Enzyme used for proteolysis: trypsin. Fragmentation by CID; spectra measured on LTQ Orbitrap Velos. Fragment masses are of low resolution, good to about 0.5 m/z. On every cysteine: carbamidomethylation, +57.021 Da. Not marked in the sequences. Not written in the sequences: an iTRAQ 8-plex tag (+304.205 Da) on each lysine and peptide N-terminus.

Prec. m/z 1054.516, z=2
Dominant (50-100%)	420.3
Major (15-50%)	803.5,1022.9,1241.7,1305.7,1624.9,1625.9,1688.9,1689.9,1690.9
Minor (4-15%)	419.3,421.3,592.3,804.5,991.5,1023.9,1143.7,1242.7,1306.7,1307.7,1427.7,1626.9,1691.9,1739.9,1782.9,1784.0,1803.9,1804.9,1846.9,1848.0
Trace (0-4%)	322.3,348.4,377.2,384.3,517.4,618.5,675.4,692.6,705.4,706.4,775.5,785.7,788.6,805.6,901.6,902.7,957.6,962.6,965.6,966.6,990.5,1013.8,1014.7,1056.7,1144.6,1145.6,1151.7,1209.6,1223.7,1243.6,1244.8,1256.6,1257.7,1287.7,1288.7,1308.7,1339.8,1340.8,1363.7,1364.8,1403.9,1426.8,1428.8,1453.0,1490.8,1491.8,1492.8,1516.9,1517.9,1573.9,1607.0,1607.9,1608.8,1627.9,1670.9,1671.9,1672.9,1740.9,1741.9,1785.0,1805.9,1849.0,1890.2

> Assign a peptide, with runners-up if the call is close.
DPTGQPGGELM[+15.9949]LGGTDSR, probability 99%

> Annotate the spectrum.
377.2	y3+
592.3	y6+
705.4	y7+
965.6	y9+
1305.7	y13+
1490.8	y15+
1688.9	y17+
420.3	b1+
675.4	b4+
803.5	b5+
957.6	b7+
1143.7	b9+
1256.6	b10+
1516.9	b12+
1846.9	b16+
1287.7	y13-H2O+
1670.9	y17-H2O+
775.5	a5+
421.3	b1+ 13C
804.5	b5+ 13C
966.6	y9+ 13C
1144.6	b9+ 13C
1257.7	b10+ 13C
1306.7	y13+ 13C
1491.8	y15+ 13C
1517.9	b12+ 13C
1671.9	y17-H2O+ 13C
1689.9	y17+ 13C
1848.0	b16+ 13C